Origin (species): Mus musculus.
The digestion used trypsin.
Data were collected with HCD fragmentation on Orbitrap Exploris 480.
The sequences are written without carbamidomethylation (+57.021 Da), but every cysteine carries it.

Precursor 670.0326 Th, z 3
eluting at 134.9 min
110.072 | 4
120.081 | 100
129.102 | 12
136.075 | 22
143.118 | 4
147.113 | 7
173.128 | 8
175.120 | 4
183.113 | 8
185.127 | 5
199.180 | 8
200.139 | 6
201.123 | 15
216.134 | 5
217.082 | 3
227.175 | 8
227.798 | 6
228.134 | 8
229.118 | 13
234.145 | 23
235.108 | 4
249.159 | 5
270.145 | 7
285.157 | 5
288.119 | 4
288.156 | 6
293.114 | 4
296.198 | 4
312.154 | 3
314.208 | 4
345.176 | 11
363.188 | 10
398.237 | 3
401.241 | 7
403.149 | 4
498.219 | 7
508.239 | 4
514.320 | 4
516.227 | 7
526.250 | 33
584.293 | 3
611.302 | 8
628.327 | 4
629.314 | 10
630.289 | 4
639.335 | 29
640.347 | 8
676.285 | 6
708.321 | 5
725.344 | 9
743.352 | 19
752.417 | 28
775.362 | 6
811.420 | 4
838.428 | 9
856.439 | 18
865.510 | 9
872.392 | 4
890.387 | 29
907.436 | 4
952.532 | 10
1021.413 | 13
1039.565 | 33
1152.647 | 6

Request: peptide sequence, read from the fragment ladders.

Precursor m/z = 670.0326, charge = 3+, neutral mass = 2007.076 Da.

y ions read from the C-terminal end; the starting point is water plus a proton (19.018):
y1 147.113: +128.095 = K
y2 234.145: +87.032 = S
y3 363.188: +129.043 = E
y4 526.250: +163.062 = Y
y5 639.335: +113.085 = L/I
y6 752.417: +113.082 = L/I
y7 865.510: +113.093 = L/I
y8 952.532: +87.022 = S
y9 1039.565: +87.033 = S
y10 1152.647: +113.082 = L/I
Delta mass, final y ion to intact peptide (MH+): 855.44 = residues not identified by this step

b-ion series, N-terminus onward, starting at 1.007 (a proton):
b2 229.118: +228.111 = a gap that fits D + L/I, or E + V, or M + P (order open)
b(n) 516.227: +287.109 = a gap that fits T + W (order open)
b(n) 629.314: +113.087 = L/I
b(n) 743.352: +114.038 = N
b(n) 856.439: +113.087 = L/I

Partial sequence: <228.111><287.109>LNLLSSLLLYESK. L stands for leucine or isoleucine, which have the same mass.

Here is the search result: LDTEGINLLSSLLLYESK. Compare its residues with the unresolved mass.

228.111 Da is LD, whose residues add up to 228.111.
287.109 Da is TEG, whose residues add up to 287.112.
Calculated mass 2007.078 Da; observed 2007.076 Da.

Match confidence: high
Ion assignments:
147.113  y(1)
234.145  y(2)
363.188  y(3)
526.250  y(4)
639.335  y(5)
752.417  y(6)
865.510  y(7)
952.532  y(8)
1039.565  y(9)
1152.647  y(10)
229.118  b(2)
516.227  b(5)
629.314  b(6)
743.352  b(7)
856.439  b(8)
129.102  y(1)-H2O
216.134  y(2)-H2O
345.176  y(3)-H2O
508.239  y(4)-H2O
312.154  b(3)-H2O
498.219  b(5)-H2O
611.302  b(6)-H2O
725.344  b(7)-H2O
838.428  b(8)-H2O
201.123  a(2)
199.180  internal LL-CO
200.139  internal IN-CO
217.082  internal DT
227.175  internal LL
228.134  internal IN
270.145  internal LSS-H2O
285.157  internal GIN
288.119  internal TEG
288.156  internal LSS
293.114  internal YE
296.198  internal LLS-H2O
314.208  internal LLS
398.237  internal GINL
401.241  internal LLSS
403.149  internal DTEG
136.075  immonium Y